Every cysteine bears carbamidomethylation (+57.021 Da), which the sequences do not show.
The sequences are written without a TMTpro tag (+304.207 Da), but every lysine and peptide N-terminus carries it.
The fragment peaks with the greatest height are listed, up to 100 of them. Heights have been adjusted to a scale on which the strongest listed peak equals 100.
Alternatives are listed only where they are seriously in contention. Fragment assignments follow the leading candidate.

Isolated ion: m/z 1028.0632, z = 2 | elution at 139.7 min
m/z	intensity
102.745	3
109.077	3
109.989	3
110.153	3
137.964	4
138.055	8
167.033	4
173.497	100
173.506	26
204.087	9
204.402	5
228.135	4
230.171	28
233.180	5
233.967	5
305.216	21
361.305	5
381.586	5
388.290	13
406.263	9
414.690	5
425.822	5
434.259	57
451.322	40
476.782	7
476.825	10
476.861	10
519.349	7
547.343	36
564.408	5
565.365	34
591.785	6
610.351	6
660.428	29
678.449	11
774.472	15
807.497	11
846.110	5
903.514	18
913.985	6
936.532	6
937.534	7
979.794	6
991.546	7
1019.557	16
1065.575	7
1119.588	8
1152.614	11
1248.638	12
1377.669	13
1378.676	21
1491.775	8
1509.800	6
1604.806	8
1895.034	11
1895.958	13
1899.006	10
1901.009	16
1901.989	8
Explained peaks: 451.322 is y1, 565.365 is y2, 678.449 is y3, 807.497 is y4, 936.532 is y5, 1065.575 is y6, 1152.614 is y7, 434.259 is b1, 547.343 is b2, 660.428 is b3, 774.472 is b4, 903.514 is b5, 1119.588 is b7, 1248.638 is b8, 1377.669 is b9, 1604.806 is b11, 1378.676 is y9-NH3, 406.263 is a1, 519.349 is a2, 1019.557 is p-NH3^2, 228.135 is int LN, 305.216 is tag ion, 937.534 is y5 isotope
What it could be:
1) ELLNESEEEINK, 99%
Precursor error: +4.4 ppm; Explained intensity: 52%; Backbone bonds with an ion: 11 of 11; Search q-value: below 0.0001; Source protein: Kinetochore protein NDC80 homolog (Ndc80, Q9D0F1); Protein positions: 463-474; Taxon: Mus musculus; Stretches of unproven order: none

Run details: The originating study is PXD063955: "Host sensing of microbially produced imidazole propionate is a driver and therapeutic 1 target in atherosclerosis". Sample from Mus musculus. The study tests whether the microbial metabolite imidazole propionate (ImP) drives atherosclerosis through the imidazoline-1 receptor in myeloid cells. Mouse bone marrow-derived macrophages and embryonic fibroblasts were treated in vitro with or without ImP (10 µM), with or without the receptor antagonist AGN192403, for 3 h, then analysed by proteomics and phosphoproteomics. For digestion, trypsin was used. Fragment spectra were generated by HCD and measured on Orbitrap Fusion.